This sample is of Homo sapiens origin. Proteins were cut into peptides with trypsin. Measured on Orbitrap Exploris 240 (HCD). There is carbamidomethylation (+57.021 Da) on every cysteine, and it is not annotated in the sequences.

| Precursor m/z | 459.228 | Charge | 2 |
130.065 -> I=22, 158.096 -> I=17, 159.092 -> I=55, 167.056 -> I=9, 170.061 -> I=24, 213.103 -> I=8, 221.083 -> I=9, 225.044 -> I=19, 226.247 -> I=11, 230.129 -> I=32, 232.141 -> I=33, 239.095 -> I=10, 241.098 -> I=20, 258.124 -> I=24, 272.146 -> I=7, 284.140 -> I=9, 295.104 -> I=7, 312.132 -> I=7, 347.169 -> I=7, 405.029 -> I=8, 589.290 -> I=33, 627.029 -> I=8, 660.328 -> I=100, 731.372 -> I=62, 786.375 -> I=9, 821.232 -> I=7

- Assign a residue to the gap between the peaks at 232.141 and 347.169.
  The spacing comes out at 115.028. That corresponds to aspartate (D), residue mass 115.027.

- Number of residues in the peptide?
  Its length is 8 residues.

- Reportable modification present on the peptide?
  None.

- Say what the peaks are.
  232.14 → y2 +GR
347.17 → y3 +D
589.29 → y5 +EL
660.33 → y6 +A
731.37 → y7 +A
258.12 → b2 +WA
230.13 → a2
159.09 → immonium W

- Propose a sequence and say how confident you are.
  WAAELDGR, probability 99%

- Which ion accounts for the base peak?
  The annotation at m/z 660.328 is y6, which stands for the last 6 residues (AELDGR), charge 1+.

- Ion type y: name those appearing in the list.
  y2, y3, y5, y6 and y7.

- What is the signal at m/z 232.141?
  m/z 232.141 is due to y2, that is, the last 2 residues (GR), charge 1+.

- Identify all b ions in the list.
  b2.